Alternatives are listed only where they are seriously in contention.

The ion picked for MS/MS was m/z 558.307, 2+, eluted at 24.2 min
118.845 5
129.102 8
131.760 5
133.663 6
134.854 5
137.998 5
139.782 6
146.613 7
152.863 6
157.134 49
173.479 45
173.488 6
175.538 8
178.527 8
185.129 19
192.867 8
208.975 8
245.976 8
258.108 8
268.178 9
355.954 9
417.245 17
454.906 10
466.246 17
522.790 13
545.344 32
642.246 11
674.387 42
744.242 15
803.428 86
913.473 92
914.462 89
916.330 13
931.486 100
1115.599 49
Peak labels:
417.245,y3+
545.344,y4+
674.387,y5+
803.428,y6+
931.486,y7+
466.246,y7++
522.790,y8++
185.129,b2+
913.473,y7-H2O+
914.462,y7-NH3+
157.134,a2+
258.108,int QE
Best candidate: ALQEEKREL
Chance of being right: 99%
Modified residues: none
Formula: C47H82N14O17
Share of listed intensity explained: 68%
Bond coverage: 6 of 8
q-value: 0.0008
Protein's organism: Homo sapiens
Measured neutral mass: 1114.599 Da
Residues whose order the peaks leave open: R7-L9

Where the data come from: Sample organism: Homo sapiens. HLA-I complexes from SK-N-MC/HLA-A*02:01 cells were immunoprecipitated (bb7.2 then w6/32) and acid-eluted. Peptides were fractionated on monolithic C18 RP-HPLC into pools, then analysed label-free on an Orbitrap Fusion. Sample conditions: run type: fraction series; strain: SK-N-MC expressing HLA-A*02:01; material: cells; health: Ewing sarcoma; treatment: untreated; extract: HLA class I peptides (bb7.2 immunoprecipitation); fraction: 1. Note that the peptides were measured with no protease digestion. Spectra were acquired on Orbitrap Fusion.